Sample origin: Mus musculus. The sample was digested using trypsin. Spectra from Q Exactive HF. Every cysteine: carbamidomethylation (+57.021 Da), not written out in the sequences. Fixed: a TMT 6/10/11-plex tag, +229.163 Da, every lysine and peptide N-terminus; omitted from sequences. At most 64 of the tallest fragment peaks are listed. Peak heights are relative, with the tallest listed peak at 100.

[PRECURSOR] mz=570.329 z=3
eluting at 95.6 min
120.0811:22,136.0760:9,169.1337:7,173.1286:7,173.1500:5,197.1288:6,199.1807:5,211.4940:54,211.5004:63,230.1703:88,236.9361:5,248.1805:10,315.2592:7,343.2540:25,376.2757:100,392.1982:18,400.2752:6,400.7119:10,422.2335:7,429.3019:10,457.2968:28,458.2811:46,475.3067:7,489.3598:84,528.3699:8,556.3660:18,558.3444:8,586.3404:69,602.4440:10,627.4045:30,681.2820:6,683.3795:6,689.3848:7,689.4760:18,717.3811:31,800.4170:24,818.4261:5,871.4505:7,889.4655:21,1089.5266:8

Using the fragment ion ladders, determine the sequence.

The neutral mass of the precursor (m/z 570.329, 3+) is 1707.965 Da.

y series, read from the C-terminus, starting from water plus a proton (19.018):
y1 376.2757: +357.2579 = K(+229.16)
y2 489.3598: +113.0841 = L/I
y3 602.4440: +113.0842 = L/I
y4 689.4760: +87.0320 = S
From the last y ion up to MH+: 1019.50 = an unread stretch

b series, N-terminal end first, starting from the mass of a proton (1.007):
b1 343.2540: +342.2467 = L/I with the terminal +229.16
b2 458.2811: +115.0271 = D
b3 586.3404: +128.0593 = Q
b4 717.3811: +131.0407 = M
b5 818.4261: +101.0450 = T
b6 889.4655: +71.0394 = A

b 889.4655 plus y 689.4760 differs from the neutral mass plus two protons by 131.04 = M

Peptide matched to the spectrum: LDQMTAMSLLK, computed mass 1707.967 Da. The ladders do not distinguish L from I.

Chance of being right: 99%
Identified fragments:
intact tag 230.17
a1+ 315.26
b1+ 343.25
y1+ 376.28
b2+ 458.28
y2+ 489.36
a3+ 558.34
b3+ 586.34
y3+ 602.44
a4+ 689.38
y4+ 689.48
b4+ 717.38
b5-H2O+ 800.42
b5+ 818.43
b6-H2O+ 871.45
b6+ 889.47
b8-H2O+ 1089.53